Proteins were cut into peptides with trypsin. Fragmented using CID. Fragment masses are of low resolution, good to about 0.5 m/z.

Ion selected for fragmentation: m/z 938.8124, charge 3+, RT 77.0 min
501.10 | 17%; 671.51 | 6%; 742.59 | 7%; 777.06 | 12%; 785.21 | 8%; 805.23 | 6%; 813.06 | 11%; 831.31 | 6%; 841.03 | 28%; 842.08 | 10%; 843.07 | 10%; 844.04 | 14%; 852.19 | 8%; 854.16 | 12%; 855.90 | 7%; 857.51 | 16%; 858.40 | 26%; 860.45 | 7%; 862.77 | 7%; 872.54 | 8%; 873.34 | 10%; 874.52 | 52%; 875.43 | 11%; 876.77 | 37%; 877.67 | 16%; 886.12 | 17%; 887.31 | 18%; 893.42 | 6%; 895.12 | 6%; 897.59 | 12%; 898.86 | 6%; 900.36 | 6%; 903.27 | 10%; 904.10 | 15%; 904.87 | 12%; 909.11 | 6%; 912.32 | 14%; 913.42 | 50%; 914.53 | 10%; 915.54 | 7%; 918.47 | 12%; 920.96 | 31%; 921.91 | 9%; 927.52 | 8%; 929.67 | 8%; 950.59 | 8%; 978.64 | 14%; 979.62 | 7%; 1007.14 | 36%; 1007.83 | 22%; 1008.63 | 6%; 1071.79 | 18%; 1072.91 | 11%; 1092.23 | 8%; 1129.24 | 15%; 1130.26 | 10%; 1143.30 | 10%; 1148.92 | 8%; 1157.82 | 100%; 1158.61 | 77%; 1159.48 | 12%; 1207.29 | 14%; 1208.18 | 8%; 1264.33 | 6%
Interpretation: DATNVGDEGGFAPNILENKE[Carbamidomethyl]ALELLK, probability 15%; or DATNVGDEGGFAPNILENKEALE[Carbamidomethyl]LLK, probability 15%
The doubt is over which residue is modified.
Neutral mass: 2813.415 Da
Identified fragments (best match): 501.10 b5 or y8^2+, 785.21 b8-NH3, 805.23 y22^3+, 831.31 a9, 841.03 y14^2+, 872.54 y7, 876.77 y15^2+, 898.86 b18-H2O^2+, 978.64 y17^2+, 1007.14 y18^2+, 1071.79 y19^2+, 1129.24 y20^2+, 1157.82 y21^2+, 1207.29 y22^2+, 1264.33 y23^2+